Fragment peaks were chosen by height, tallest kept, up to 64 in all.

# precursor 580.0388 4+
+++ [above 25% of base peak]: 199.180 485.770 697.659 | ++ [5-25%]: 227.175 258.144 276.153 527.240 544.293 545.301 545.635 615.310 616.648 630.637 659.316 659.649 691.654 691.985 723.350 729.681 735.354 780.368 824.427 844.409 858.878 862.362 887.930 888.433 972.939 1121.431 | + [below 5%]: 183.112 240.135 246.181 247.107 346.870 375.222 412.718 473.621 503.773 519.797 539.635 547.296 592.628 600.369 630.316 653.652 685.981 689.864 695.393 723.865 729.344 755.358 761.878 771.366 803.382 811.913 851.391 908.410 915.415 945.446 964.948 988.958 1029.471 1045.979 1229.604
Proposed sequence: IINSN(deam)SKNTDGSDYRYLVEK (0.95)
PTMs: deamidation on N5 | Formula: C99H157N27O37 | Calculated monoisotopic mass: 2316.1234 Da | Backbone bonds with an ion: 13 of 19 | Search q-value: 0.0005 | From protein: Argininosuccinate lyase (GPL26_29645, A0AA41FMU1) | Organism: Enterocloster citroniae | Order not fixed by the main ion series: T9-D10, G11-D13, Y14-Y16, E19-K20
Fragment ions:
m/z 199.18: a2
m/z 227.18: b2
m/z 258.14: y2-H2O
m/z 276.15: y2
m/z 375.22: y3
m/z 485.77: y7++
m/z 615.31: y10++
m/z 630.32: b6
m/z 630.64: y16+++
m/z 659.65: y17+++
m/z 697.66: y18+++
m/z 723.35: y12++
m/z 735.35: y19+++
m/z 771.37: y13-H2O++
m/z 780.37: y13++
m/z 844.41: y14++
m/z 887.93: y15++
m/z 888.43: y15++ isotope
m/z 915.42: b16++
m/z 945.45: y16++
m/z 988.96: y17++
m/z 1045.98: y18++
m/z 1229.60: y10

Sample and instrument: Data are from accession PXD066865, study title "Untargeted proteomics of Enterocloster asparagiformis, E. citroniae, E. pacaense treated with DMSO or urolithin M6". Study of urolithin metabolism by gut Enterocloster species. Cultures of E. asparagiformis, E. citroniae and E. pacaense were treated with urolithin M6 or DMSO vehicle, and untargeted proteomics was used to find proteins induced by the urolithin, leading to a 10-hydroxy urolithin dehydroxylase operon (uxd). The protease used was trypsin. Measured on Orbitrap Fusion.